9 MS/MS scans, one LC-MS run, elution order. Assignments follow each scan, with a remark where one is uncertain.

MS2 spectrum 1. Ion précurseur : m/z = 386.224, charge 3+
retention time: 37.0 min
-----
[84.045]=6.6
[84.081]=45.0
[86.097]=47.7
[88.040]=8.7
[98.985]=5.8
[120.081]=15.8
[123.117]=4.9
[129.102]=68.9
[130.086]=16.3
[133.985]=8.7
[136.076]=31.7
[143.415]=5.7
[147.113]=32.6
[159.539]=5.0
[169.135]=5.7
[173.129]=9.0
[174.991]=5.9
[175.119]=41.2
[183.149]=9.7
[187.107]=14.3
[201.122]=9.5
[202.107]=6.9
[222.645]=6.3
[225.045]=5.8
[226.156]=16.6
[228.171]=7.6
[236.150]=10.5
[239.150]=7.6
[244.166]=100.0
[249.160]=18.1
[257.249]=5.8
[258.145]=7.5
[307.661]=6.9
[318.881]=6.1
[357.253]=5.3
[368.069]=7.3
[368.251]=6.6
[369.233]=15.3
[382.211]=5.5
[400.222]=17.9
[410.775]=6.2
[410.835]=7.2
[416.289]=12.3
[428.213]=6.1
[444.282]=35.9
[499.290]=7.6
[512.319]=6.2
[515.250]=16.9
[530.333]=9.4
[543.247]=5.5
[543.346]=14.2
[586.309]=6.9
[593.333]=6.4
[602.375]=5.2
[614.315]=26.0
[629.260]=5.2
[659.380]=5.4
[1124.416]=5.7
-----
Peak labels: 147.113 [y1 +K], 244.166 [y2 +P], 357.253 [y3 +L], 444.282 [y4 +S], 222.645 [y4++], 543.346 [y5 +V], 228.171 [b2 +VK], 400.222 [b4 +GD], 499.290 [b5 +V], 614.315 [b6 +D], 307.661 [b6++], 129.102 [y1-H2O], 130.086 [y1-NH3], 226.156 [y2-H2O], 382.211 [b4-H2O], 84.081 [imm K-NH3], 86.097 [imm L/I], 88.040 [imm D]
Peptide call: VKGDVDVSLPK
Chance of being right: 85%
Close rivals: VKGDVDVTVPK (prob. 10%)
Calculated monoisotopic mass: 1155.6499 Da | Share of listed intensity explained: 55% | Measured neutral mass: 1155.650 Da

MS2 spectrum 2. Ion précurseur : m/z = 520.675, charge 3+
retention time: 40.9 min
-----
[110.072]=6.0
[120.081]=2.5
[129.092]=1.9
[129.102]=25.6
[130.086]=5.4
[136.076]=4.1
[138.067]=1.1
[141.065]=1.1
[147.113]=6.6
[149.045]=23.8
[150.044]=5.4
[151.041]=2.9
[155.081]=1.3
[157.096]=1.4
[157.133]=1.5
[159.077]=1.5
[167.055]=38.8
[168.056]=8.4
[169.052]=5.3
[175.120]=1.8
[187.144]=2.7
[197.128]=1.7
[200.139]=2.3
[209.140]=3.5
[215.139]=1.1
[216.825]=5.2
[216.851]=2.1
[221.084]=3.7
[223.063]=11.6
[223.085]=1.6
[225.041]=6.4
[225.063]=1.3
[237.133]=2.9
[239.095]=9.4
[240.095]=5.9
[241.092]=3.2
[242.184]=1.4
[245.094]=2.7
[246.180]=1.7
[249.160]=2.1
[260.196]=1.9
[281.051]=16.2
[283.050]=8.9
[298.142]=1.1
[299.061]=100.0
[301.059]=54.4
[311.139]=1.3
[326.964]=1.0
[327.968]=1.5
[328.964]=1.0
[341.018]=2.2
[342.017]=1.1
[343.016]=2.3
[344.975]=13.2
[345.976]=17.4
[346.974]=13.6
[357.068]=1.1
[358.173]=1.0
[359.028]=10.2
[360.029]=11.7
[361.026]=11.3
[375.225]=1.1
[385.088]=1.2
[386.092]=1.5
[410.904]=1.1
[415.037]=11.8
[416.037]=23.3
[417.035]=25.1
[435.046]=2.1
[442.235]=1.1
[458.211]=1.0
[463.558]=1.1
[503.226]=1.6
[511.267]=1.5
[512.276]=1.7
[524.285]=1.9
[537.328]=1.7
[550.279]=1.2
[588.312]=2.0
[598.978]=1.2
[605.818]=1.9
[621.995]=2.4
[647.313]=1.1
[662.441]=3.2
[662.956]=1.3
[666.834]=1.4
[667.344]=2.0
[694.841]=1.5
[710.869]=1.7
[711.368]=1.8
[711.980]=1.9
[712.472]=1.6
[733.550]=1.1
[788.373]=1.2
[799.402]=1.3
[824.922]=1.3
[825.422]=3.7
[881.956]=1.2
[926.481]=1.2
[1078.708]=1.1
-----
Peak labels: 147.113 [y1 +K], 246.180 [y2 +V], 662.441 [y12++], 711.980 [y13++ +V], 237.133 [b2 +HV], 537.328 [b10++], 129.102 [y1-H2O], 130.086 [y1-NH3], 209.140 [a2], 110.072 [imm H]
Peptide call: HVLLRQGVLGIKVK
Chance of being right: 90%
Calculated monoisotopic mass: 1559.0035 Da | Share of listed intensity explained: 10% | Measured neutral mass: 1559.003 Da

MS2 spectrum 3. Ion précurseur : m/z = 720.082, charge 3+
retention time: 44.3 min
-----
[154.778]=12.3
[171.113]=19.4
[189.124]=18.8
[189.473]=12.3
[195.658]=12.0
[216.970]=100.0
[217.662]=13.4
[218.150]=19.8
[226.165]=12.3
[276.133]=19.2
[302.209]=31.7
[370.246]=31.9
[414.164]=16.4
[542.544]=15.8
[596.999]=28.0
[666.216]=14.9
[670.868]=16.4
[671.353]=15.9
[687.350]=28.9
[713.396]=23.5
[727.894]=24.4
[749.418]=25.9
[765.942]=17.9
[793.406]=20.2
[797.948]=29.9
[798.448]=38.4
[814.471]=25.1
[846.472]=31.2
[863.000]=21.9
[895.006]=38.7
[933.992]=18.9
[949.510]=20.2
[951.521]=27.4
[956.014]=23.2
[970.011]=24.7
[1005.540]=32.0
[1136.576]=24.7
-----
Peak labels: 749.418 [y13++], 797.948 [y14++ +P], 846.472 [y15++ +P], 895.006 [y16++ +P], 596.999 [y16+++], 370.246 [b3 +KQL], 814.471 [y15-CH4SO++], 863.000 [y16-CH4SO++], 798.448 [y14++ 13C]
Peptide call: KQLPPPPPPVPPPRPLM(ox)QR
Chance of being right: 60%
Close rivals: something unlisted (prob. 40%)
Measured neutral mass: 2157.224 Da

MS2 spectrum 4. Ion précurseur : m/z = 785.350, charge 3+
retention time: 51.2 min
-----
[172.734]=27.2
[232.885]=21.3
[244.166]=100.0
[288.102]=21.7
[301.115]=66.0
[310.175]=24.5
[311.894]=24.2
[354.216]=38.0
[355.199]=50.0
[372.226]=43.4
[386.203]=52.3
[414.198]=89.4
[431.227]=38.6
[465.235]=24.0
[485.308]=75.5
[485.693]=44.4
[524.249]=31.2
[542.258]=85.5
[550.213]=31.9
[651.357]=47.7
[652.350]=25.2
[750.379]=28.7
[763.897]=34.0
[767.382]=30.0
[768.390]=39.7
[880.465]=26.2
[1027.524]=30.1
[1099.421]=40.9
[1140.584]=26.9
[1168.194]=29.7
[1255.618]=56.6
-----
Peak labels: 310.175 [y2 +YK], 651.357 [y5 +PLM], 880.465 [y7 +TQ], 1027.524 [y8 +F], 1255.618 [y10 +PM], 465.235 [b4], 485.693 [b8++], 1099.421 [b9 +E], 550.213 [b9++]
Peptide call: RNGHNEM(ox)DEPMFTQPLMYK
Chance of being right: 90%
Calculated monoisotopic mass: 2353.0290 Da | Share of listed intensity explained: 25% | Measured neutral mass: 2353.028 Da

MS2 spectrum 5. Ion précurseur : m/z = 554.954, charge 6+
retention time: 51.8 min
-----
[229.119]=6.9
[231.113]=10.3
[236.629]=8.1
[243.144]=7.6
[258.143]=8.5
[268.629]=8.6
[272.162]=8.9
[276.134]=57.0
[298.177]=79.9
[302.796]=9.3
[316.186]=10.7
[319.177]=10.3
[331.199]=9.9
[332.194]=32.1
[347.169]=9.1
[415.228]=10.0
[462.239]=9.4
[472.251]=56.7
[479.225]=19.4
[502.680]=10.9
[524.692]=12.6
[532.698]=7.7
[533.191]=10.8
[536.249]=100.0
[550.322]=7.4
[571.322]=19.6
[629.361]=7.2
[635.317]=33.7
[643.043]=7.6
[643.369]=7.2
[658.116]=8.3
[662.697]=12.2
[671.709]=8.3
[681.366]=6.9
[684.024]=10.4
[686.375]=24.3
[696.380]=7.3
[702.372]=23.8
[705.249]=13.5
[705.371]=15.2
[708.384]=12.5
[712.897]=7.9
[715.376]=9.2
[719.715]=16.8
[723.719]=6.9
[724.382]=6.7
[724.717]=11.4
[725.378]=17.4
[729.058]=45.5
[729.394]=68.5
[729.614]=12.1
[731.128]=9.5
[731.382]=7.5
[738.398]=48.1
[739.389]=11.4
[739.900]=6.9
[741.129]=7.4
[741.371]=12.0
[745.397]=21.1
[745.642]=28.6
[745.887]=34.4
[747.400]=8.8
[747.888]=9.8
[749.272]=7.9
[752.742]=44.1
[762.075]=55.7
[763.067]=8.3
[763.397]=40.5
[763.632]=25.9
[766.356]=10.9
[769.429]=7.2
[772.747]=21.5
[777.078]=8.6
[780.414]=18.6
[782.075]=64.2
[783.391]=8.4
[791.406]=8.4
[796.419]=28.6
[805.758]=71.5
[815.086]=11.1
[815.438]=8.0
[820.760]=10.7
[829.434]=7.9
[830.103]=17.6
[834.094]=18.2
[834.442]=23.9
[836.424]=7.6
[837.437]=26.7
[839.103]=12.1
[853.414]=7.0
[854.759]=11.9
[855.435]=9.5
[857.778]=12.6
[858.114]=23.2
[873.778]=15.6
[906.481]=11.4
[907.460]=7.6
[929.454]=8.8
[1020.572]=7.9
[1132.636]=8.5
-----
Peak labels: 332.194 [y3 +GQK], 479.225 [y4 +M(ox)], 536.249 [y5 +G], 268.629 [y5++], 635.317 [y6 +V], 766.356 [y7 +M], 684.024 [y19+++], 276.134 [b3 +AGF], 347.169 [b4 +A], 836.424 [b17++], 820.760 [b24+++], 258.143 [y2-NH3], 415.228 [y4-CH4SO], 472.251 [y5-CH4SO], 236.629 [y5-CH4SO++], 571.322 [y6-CH4SO], 319.177 [a4]
Peptide call: AGFAGDDAPRAVFPSIVGRPRHQGVMVGM(ox)GQK
Chance of being right: 90%
Calculated monoisotopic mass: 3323.6768 Da | Share of listed intensity explained: 22% | Measured neutral mass: 3323.680 Da

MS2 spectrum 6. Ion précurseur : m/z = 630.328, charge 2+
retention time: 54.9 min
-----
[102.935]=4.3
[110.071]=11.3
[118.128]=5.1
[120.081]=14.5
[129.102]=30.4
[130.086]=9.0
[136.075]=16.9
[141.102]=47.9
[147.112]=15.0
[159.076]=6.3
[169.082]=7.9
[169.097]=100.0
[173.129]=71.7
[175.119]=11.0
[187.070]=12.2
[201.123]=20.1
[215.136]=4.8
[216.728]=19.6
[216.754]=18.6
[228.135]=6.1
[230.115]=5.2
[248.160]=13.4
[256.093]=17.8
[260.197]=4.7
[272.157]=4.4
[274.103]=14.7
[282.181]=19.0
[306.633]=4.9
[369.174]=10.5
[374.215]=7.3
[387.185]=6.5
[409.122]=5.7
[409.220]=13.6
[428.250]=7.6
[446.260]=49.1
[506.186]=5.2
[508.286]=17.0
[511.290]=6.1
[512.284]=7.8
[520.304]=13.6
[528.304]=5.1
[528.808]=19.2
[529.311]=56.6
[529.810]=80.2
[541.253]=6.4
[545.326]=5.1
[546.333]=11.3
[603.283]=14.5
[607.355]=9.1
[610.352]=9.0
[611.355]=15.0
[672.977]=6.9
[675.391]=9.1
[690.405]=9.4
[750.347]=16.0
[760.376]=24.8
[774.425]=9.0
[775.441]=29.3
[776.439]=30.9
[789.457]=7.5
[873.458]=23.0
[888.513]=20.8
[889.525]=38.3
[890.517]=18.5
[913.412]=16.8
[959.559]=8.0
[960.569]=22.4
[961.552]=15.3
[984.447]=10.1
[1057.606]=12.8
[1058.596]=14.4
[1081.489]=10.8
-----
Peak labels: 147.112 [y1 +K], 260.197 [y2 +L], 446.260 [y4 +GE], 760.376 [y7 +EAN], 873.458 [y8 +I], 187.070 [b2 +DA], 274.103 [b3 +S], 387.185 [b4 +L], 129.102 [y1-H2O], 130.086 [y1-NH3], 428.250 [y4-H2O], 256.093 [b3-H2O], 369.174 [b4-H2O], 159.076 [a2]
Peptide call: DASLIEANGELK
Chance of being right: 99%
Calculated monoisotopic mass: 1258.6405 Da | Share of listed intensity explained: 18% | Measured neutral mass: 1258.641 Da

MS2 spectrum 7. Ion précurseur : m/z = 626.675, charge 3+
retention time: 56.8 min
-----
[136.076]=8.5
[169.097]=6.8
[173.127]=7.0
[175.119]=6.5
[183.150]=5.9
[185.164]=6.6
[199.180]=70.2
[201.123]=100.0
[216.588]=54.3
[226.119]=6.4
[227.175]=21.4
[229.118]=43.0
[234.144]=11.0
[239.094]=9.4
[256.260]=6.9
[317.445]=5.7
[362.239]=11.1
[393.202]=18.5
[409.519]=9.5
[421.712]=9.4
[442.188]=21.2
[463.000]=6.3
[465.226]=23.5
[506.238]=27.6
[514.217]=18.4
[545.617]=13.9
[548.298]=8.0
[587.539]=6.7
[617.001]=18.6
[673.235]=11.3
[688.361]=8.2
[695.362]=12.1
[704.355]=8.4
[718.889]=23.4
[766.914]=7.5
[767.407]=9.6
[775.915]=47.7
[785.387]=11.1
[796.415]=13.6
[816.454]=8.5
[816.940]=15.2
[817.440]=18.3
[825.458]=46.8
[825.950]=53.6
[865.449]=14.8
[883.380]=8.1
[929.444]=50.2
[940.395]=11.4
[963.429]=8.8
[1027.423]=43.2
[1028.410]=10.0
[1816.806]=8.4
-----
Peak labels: 234.144 [y2 +SK], 362.239 [y3 +K], 548.298 [y5 +AD], 695.362 [y6 +F], 796.415 [y7 +T], 718.889 [y13++], 775.915 [y14++ +N], 825.458 [y15++ +V], 229.118 [b2 +DI], 766.914 [y14-H2O++], 767.407 [y14-NH3++], 816.454 [y15-H2O++], 816.940 [y15-NH3++], 201.123 [a2], 817.440 [y15-NH3++ 13C]
Peptide call: DIVNGLRSVQTFADKSK
Chance of being right: 99%
Calculated monoisotopic mass: 1877.0007 Da | Share of listed intensity explained: 37% | Measured neutral mass: 1877.003 Da

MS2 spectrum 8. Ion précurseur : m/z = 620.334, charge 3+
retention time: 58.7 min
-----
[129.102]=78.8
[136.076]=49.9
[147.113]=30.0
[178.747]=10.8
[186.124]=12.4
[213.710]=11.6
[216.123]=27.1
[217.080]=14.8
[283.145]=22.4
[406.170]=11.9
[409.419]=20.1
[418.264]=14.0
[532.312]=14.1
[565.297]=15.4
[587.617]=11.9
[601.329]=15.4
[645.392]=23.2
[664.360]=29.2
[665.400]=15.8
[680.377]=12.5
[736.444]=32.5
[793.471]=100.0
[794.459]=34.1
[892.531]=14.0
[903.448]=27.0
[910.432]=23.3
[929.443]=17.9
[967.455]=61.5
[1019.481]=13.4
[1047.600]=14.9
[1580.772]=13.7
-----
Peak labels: 147.113 [y1 +K], 418.264 [y4 +ATV], 565.297 [y5 +M(ox)], 664.360 [y6 +V], 910.432 [y8 +DM], 967.455 [y9 +G], 665.400 [b6], 736.444 [b7 +A], 793.471 [b8 +G], 892.531 [b9 +V], 129.102 [y1-H2O]
Peptide call: LNRLPAAGVGDMVM(ox)ATVK
Chance of being right: 95%
Calculated monoisotopic mass: 1857.9805 Da | Share of listed intensity explained: 52% | Measured neutral mass: 1857.980 Da

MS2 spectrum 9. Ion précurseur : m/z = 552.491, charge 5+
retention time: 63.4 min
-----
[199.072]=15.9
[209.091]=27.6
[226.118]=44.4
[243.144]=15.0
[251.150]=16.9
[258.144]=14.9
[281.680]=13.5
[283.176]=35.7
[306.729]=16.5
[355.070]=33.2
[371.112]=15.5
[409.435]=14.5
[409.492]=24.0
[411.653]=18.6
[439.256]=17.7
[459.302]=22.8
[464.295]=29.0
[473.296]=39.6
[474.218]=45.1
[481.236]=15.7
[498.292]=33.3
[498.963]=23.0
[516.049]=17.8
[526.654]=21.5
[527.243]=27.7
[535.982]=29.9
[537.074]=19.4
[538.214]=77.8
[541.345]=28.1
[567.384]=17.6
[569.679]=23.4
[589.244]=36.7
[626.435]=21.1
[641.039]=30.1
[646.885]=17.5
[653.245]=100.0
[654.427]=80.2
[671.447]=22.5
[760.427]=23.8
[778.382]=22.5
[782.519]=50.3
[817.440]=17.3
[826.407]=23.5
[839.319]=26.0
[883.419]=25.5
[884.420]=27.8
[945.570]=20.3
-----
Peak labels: 538.214 [y4], 653.245 [y5 +D], 839.319 [y6 +W], 541.345 [b5], 654.427 [b6 +L], 782.519 [b7 +K], 473.296 [b8++ +Y], 258.144 [y2-H2O], 474.218 [y4-CH4SO], 589.244 [y5-CH4SO], 411.653 [y6-NH3++], 464.295 [b8-H2O++], 626.435 [a6]
Peptide call: RGILTLKYPIEHGIITNWDDM(ox)EK
Chance of being right: 90%
Calculated monoisotopic mass: 2757.4160 Da | Share of listed intensity explained: 42% | Measured neutral mass: 2757.419 Da

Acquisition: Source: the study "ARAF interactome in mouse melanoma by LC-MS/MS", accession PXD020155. The material is from Mus musculus. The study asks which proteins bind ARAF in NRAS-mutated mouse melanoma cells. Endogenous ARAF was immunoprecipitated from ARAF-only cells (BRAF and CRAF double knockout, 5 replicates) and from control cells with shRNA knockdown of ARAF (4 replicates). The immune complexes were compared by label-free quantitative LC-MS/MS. Proteins were cut into peptides with trypsin. MS/MS on Q Exactive HF-X, fragmentation by HCD.